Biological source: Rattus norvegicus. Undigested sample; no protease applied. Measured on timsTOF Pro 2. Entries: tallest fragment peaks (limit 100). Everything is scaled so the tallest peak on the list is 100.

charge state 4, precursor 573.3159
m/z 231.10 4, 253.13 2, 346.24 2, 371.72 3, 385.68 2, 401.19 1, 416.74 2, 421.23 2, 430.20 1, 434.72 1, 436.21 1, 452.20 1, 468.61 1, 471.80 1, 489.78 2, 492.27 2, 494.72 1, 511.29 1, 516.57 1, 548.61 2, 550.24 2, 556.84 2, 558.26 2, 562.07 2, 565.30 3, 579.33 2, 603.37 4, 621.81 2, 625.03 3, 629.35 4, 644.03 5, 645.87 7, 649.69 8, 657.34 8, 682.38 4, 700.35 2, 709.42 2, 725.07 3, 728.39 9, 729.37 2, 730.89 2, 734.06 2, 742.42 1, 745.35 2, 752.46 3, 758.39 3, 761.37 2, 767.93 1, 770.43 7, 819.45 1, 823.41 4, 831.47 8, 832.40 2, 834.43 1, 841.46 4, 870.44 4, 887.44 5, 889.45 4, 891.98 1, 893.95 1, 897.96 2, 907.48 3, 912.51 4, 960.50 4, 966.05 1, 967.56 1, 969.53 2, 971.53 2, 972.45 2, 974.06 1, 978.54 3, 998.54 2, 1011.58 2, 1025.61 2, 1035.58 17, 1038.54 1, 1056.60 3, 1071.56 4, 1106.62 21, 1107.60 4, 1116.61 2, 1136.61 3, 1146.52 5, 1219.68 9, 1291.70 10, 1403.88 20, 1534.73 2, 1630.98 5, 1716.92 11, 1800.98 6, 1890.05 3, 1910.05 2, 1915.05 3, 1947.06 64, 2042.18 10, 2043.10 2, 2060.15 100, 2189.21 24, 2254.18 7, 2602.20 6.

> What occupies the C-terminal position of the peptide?
It is lysine (K).

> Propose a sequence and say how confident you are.
TELGSGDKVLALAGFEVEKAKK
Match probability: 99%

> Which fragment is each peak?
231.10 -> b2, 346.24 -> y3, 385.68 -> b8-18(2+), 401.19 -> b4, 468.61 -> y13(3+), 489.78 -> y8(2+), 492.27 -> b10-17(2+), 603.37 -> y5, 645.87 -> y12(2+), 649.69 -> y19(3+), 831.47 -> y7, 870.44 -> b9-17, 887.44 -> b9, 974.06 -> y19(2+), 978.54 -> y8, 1035.58 -> y9, 1071.56 -> b11, 1106.62 -> y10, 1107.60 -> y10 iso1, 1219.68 -> y11, 1630.98 -> y15, 1890.05 -> y18, 1947.06 -> y19, 2042.18 -> y20-18, 2043.10 -> y20-17, 2060.15 -> y20, 2189.21 -> y21